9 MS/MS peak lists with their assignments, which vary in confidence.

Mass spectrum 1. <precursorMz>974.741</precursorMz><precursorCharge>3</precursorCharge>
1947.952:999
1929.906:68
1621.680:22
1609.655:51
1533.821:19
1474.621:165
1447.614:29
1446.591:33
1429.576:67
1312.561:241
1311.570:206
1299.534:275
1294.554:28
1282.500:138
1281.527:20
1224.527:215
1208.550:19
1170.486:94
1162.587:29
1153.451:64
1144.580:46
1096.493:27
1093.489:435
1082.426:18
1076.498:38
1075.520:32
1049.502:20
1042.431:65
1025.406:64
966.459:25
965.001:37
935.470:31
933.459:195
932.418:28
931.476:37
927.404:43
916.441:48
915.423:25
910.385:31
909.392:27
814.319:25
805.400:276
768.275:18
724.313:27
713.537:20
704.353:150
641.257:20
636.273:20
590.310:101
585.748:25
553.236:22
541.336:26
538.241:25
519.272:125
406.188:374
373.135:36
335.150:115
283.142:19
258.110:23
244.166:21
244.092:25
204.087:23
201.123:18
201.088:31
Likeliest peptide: QDTHAC[+57.0215]TLDGAEFYSMC[+57.0215]QTNAIAC[+57.0215]R as its M+2 isotope
Chance of being right: 99%
Alternative assignments: none
PTMs: carbamidomethylation on C6, carbamidomethylation on C17 and carbamidomethylation on C24
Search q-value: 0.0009
Precursor neutral mass: 2921.201 Da (M+2 peak)
Order not shown by the fragments: Q1-D2, T3-A5, C6-T7, G10-A11, C24-R25
Explained peaks:
- y2, 335.150
- y3, 406.188
- y4, 519.272
- y5, 590.310
- y6, 704.353
- y7, 805.400
- y8, 933.459
- y9, 1093.489
- y10, 1224.527
- y11, 1311.570
- y12, 1474.621
- y13, 1621.680
- b2, 244.092
- b5, 553.236
- b7, 814.319
- b8, 927.404
- b9, 1042.431
- b11, 1170.486
- b11^2, 585.748
- b12, 1299.534
- b13, 1446.591
- b14, 1609.655
- y8-NH3, 916.441
- y9-H2O^2, 538.241
- y11-NH3, 1294.554
- b8-H2O, 909.392
- b8-NH3, 910.385
- b9-NH3, 1025.406
- b10-NH3, 1082.426
- b11-NH3, 1153.451
- b12-H2O, 1281.527
- b12-NH3, 1282.500
- b12-H2O^2, 641.257
- b13-NH3, 1429.576
- internal-AE, 201.088
- internal-GAE, 258.110
- internal-DGAE, 373.135

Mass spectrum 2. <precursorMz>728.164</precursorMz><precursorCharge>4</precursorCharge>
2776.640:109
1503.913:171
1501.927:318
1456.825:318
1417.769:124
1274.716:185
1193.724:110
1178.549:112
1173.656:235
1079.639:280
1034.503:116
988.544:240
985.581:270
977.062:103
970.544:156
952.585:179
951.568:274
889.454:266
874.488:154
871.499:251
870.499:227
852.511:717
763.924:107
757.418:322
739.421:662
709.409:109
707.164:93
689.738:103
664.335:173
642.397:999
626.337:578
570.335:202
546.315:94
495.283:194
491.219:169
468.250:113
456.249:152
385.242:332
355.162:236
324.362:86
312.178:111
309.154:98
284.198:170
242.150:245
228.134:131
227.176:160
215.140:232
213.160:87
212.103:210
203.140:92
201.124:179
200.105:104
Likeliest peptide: GLLTPGTSLVLLEAQAATGFVIDPVK[+57.0215]NK
Chance of being right: 35%
Alternative assignments: something else - 65%
Precursor neutral mass: 2908.627 Da
Explained peaks:
- y5, 642.397
- y6, 757.418
- y7, 870.499
- y10, 1173.656
- y11, 1274.716
- b3, 284.198
- b4, 385.242
- y6-H2O, 739.421
- y8-H2O, 951.568
- y14-H2O^2, 763.924
- y18-H2O^2, 977.062
- precursor^3, 970.544
- y7 iso1, 871.499

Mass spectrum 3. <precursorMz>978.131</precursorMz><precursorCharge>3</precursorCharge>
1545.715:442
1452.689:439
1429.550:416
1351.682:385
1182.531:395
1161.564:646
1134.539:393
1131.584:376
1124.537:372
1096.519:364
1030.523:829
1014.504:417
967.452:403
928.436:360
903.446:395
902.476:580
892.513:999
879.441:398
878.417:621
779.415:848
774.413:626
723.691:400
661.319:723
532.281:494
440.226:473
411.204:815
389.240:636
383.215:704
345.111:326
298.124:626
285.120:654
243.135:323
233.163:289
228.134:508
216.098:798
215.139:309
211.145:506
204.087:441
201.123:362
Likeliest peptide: NIETINNEIDQLMN[+0.9840]QMQQIETQQR
Chance of being right: 40%
Alternative assignments: NIETINNEIDQ[+0.9840]LMNQMQQIETQQR - 20%; NIETINNEIDQLMNQ[+0.9840]MQQIETQQR - 15%; something else - 25%
Precursor neutral mass: 2931.371 Da
Explained peaks, assuming the first:
- y4, 532.281
- y5, 661.319
- y6, 774.413
- y7, 902.476
- y8, 1030.523
- y9, 1161.564
- y18^2, 1124.537
- b2, 228.134
- b8, 928.436

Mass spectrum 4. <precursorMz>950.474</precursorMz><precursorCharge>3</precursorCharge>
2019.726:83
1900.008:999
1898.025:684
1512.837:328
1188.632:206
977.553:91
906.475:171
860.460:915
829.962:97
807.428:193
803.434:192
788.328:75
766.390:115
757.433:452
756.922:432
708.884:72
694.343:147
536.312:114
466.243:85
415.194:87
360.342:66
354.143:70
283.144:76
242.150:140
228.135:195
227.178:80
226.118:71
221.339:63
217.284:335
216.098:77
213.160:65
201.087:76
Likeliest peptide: SNDPQM[+15.9949]VGENFVPPLLDAVLIDYQR as its M+3 isotope
Chance of being right: 70%
Alternative assignments: SNDP[+15.9949]QMVGENFVPPLLDAVLIDYQR as its M+3 isotope - 10%; something else - 20%
The doubt is over which residue is modified.
Precursor neutral mass: 2848.400 Da (M+3 peak)
Explained peaks, assuming the first:
- y3, 466.243
- y5, 694.343
- y6, 807.428
- y8, 977.553
- y13, 1512.837
- y13^2, 756.922
- b7, 788.328
- y10-NH3, 1188.632

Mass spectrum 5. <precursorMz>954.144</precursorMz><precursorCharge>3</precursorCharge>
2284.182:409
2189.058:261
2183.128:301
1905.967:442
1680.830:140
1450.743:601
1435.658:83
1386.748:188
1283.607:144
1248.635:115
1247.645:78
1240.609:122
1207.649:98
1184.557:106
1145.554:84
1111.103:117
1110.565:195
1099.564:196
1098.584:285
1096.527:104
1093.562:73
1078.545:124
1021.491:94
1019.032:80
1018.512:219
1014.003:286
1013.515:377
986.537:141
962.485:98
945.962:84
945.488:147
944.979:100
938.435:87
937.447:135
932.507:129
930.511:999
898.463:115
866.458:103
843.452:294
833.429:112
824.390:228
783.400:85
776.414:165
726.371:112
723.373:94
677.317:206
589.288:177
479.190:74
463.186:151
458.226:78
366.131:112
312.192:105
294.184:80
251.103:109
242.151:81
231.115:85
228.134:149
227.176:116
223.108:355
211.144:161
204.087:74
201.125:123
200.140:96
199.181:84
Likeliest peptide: SYDPLTFIQ[+0.9840]TDKPIYM[+15.9949]PGQIVNFR
Chance of being right: 45%
Alternative assignments: something else - 55%
Precursor neutral mass: 2859.410 Da
Explained peaks:
- y8, 930.511
- y10, 1240.609
- y12, 1450.743
- y16^2, 962.485
- y17^2, 1019.032
- b2, 251.103
- b3, 366.131
- b4, 463.186
- b6, 677.317
- b7, 824.390
- y12-CH4SO, 1386.748
- y16-H2O, 1905.967
- a2, 223.108
- internal-PLT-H2O, 294.184
- internal-PLT, 312.192

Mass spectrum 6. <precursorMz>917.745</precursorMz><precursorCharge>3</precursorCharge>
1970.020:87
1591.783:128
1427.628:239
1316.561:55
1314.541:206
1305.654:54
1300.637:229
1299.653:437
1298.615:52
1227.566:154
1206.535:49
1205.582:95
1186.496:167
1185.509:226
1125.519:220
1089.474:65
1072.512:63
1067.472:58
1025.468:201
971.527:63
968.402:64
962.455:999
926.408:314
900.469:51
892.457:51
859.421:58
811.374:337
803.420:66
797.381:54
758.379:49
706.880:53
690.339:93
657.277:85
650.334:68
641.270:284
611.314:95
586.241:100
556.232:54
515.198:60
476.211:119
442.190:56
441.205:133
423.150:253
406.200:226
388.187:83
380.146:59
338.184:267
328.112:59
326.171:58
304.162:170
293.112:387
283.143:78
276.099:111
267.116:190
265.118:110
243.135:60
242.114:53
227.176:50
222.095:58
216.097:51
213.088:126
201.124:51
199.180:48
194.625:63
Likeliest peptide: VWTANPQQFVEDEDDDTFSYSVR as its M+3 isotope
Chance of being right: 90%
Alternative assignments: none
PTMs: none
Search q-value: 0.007
Precursor neutral mass: 2750.213 Da (M+3 peak)
Order not shown by the fragments: V1-Q7, Q8-F9, V10-E11, D12-D14, S19-R23
Explained peaks:
- y5, 611.314
- y6, 758.379
- y7, 859.421
- y9, 1089.474
- b7, 797.381
- b9, 1072.512
- b11, 1300.637
- y10-H2O, 1186.496
- y22-NH3^2, 1316.561

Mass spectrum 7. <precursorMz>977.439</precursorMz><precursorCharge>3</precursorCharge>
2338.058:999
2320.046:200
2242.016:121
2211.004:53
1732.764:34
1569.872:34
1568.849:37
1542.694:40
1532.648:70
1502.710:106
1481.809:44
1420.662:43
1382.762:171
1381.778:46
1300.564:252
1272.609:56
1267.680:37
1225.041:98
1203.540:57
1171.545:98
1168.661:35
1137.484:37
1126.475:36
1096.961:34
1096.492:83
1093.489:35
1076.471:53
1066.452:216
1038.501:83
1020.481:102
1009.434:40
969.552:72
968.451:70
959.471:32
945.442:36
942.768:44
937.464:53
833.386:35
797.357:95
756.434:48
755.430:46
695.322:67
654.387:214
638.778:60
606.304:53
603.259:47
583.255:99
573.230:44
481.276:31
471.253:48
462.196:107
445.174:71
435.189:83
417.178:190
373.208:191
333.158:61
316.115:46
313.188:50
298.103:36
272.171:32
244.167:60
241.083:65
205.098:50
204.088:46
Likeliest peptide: EEGFQPGGGSLHSIMTPHGPDVDC[+57.0215]FEK as its M+2 isotope
Chance of being right: 90%
Alternative assignments: none
PTMs: carbamidomethylation on C24
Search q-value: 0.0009
Precursor neutral mass: 2929.295 Da (M+2 peak)
Order not shown by the fragments: E1-G3, F4-Q5, P6-H12, S13-I14, M15-T16, P17-H18, P20-D21, V22-D23, C24-K27
Explained peaks:
- y4, 583.255
- y6, 797.357
- y8, 1009.434
- y9, 1066.452
- y11, 1300.564
- y13, 1532.648
- y15, 1732.764
- y22, 2338.058
- b3, 316.115
- y22-H2O, 2320.046
- y23-NH3^2, 1225.041
- b2-H2O, 241.083
- b3-H2O, 298.103
- b4-H2O, 445.174
- b5-H2O, 573.230
- internal-GF, 205.098
- internal-GFQ, 333.158
- internal-EGFQ, 462.196

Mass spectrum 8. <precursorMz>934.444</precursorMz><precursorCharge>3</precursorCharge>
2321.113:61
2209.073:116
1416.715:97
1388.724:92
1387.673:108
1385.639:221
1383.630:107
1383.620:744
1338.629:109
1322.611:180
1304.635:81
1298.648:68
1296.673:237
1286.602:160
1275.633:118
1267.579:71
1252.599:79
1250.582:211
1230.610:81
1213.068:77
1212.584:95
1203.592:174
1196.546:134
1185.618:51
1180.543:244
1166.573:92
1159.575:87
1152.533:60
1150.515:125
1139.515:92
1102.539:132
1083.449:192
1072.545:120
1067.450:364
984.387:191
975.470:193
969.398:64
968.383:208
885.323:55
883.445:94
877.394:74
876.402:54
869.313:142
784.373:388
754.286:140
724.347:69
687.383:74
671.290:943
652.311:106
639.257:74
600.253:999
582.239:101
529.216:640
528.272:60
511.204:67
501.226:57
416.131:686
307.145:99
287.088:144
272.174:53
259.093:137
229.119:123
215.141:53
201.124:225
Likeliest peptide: DIFSQTTVHHHIPFNWDC[+57.0215]EFIR as its M+2 isotope
Chance of being right: 75%
Alternative assignments: something else - 25%
Precursor neutral mass: 2800.310 Da (M+2 peak)
Explained peaks:
- y5, 724.347
- y8, 1139.515
- y10, 1383.620
- y17, 2209.073
- y19^2, 1212.584
- b2, 229.119
- b10, 1166.573
- b11^2, 652.311
- b12, 1416.715
- y13-NH3^2, 877.394
- y19-H2O^2, 1203.592
- b11-NH3, 1286.602
- a2, 201.124
- a12, 1388.724

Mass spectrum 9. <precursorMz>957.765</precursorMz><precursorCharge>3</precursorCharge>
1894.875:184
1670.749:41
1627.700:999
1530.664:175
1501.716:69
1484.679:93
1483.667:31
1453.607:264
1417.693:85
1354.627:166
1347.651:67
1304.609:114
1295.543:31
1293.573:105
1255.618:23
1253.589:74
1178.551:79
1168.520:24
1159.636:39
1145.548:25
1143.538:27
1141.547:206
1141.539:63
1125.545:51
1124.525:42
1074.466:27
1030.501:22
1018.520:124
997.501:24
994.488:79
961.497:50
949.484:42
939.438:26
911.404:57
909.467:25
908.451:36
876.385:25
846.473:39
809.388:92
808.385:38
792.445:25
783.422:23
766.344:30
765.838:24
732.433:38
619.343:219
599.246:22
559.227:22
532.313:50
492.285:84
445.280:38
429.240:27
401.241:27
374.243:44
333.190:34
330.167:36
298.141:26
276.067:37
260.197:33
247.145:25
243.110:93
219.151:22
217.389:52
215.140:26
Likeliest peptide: ITDVKPEDAGDYIC[+57.0215]DC[+57.0215]GDNISSANIK as its M+1 isotope
Chance of being right: 99%
Alternative assignments: none
PTMs: carbamidomethylation on C14 and carbamidomethylation on C16
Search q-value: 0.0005
Precursor neutral mass: 2870.273 Da (M+1 peak)
Order not shown by the fragments: I1-T2, K5-E7, D8-D11, I25-K26
Explained peaks:
- y2, 260.197
- y3, 374.243
- y4, 445.280
- y5, 532.313
- y6, 619.343
- y7, 732.433
- y8, 846.473
- y9, 961.497
- y10, 1018.520
- y11, 1178.551
- y12, 1293.573
- y13, 1453.607
- b2, 215.140
- b3, 330.167
- b4, 429.240
- b7, 783.422
- b11, 1141.539
- b12, 1304.609
- b13, 1417.693
- b11-NH3, 1124.525
- a4, 401.241

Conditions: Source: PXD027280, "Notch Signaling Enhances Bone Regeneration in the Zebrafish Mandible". The sample was obtained from Danio rerio. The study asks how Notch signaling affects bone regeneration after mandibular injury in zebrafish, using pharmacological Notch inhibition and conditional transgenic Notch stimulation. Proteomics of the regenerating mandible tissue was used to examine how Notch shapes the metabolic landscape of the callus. Peptides were produced with trypsin as the protease. Spectra from Q Exactive HF. Multiply charged fragments may be listed at their singly charged m/z, since the data were charge-deconvoluted.